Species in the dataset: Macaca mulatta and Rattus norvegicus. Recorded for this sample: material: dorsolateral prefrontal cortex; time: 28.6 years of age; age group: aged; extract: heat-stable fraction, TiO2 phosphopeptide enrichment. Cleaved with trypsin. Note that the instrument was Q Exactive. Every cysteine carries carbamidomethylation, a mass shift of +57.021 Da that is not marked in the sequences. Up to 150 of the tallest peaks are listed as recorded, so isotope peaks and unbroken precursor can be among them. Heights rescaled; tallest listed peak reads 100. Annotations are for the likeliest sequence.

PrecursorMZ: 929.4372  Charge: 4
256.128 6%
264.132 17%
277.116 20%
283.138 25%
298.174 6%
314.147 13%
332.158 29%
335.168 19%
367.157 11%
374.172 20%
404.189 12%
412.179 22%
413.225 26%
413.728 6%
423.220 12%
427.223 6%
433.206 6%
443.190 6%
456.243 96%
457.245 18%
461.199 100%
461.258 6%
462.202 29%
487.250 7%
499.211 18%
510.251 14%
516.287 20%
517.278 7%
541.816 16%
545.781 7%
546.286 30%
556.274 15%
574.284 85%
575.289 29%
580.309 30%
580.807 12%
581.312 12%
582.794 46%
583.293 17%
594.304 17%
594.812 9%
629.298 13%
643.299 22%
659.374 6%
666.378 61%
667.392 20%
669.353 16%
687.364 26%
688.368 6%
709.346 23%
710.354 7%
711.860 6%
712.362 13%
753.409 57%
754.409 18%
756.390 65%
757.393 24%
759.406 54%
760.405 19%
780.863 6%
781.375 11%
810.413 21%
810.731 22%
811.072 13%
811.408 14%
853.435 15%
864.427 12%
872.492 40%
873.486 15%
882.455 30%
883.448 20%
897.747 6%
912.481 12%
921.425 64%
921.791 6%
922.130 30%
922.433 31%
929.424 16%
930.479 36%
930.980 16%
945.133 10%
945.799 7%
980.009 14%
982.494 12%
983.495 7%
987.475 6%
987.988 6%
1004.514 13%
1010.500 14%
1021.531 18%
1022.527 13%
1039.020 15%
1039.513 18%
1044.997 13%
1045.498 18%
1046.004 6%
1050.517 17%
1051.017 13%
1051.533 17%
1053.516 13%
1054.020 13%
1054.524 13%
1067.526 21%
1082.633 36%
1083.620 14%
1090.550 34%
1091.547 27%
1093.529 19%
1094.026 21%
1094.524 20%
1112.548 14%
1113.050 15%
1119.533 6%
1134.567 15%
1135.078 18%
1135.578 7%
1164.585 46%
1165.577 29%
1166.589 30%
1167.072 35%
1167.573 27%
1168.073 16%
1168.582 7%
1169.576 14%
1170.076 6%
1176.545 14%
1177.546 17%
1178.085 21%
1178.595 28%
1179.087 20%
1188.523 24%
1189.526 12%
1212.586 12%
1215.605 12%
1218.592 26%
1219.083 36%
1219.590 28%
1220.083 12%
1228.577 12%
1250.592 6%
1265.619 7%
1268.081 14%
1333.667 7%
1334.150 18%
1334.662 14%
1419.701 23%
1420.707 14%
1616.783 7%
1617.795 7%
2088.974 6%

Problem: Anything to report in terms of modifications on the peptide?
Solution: Yes, modified as follows: phosphorylation on S7, phosphorylation on S11 and oxidation on M15.

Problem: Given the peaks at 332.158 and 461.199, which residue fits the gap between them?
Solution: A residue mass of 129.043, that of glutamate (E), matches the observed gap of 129.041.

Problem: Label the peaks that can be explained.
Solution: 456.243 (y4) | 666.378 (y6 +PI) | 753.409 (y7 +S) | 882.455 (y8 +E) | 1010.500 (y9 +Q) | 1067.526 (y10 +G) | 1164.585 (y11 +P) | 582.794 (y11^2) | 1419.701 (y14 +PSA) | 980.009 (y19^2) | 1053.516 (y20^2 +M(+15.99)) | 1166.589 (y22^2 +PE) | 810.413 (y23^3 +P) | 1177.546 (y32^3) | 332.158 (b3 +SPF) | 461.199 (b4 +E) | 574.284 (b5 +I) | 687.364 (b6 +I) | 864.427 (y8-18) | 1050.517 (y10-17) | 1218.592 (y12-17) | 1044.997 (y20-17^2) | 1333.667 (y26-98^2) | 314.147 (b3-18) | 443.190 (b4-18) | 556.274 (b5-18) | 669.353 (b6-18) | 756.390 (b7-98) | 853.435 (b8-98) | 1021.531 (b10-98) | 1188.523 (b11-98) | 433.206 (a4) | 546.286 (a5) | 659.374 (a6) | 929.424 (precursor^4) | 256.128 (internal-PSA) | 277.116 (internal-FE) | 283.138 (internal-PGQ) | 298.174 (internal-SPI) | 374.172 (internal-PFE) | 412.179 (internal-PGQE) | 423.220 (internal-PIPD) | 487.250 (internal-PFEI) | 499.211 (internal-PGQES) | 457.245 (y4 iso1) | 462.202 (b4 iso1) | 575.289 (b5 iso1) | 583.293 (y11^2 iso1) | 688.368 (b6 iso1) | 754.409 (y7 iso1) | 757.393 (b7-98 iso1) | 1022.527 (b10-98 iso1) | 1045.498 (y20-17^2 iso1) | 1046.004 (y20-17^2 iso2) | 1054.020 (y20^2 iso1) | 1054.524 (y20^2 iso2) | 1189.526 (b11-98 iso1) | 1219.590 (y12-17 iso1) | 1420.707 (y14 iso1)

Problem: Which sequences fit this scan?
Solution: SPFEIIS(+79.97)PPAS(+79.97)PPEM(+15.99)VGQRVPSAPGQESPIPDPK, probability 99%

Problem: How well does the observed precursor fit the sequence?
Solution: Computed m/z 929.4345, giving +2.9 ppm error.

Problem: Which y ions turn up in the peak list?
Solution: y4, y6, y7, y8, y9, y10, y11, y14, y19, y20, y22, y23 and y32.

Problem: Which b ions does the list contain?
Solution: b3, b4, b5 and b6.

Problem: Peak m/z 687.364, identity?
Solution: m/z 687.364 is due to b6, that is, the first 6 residues (SPFEII), charge 1+.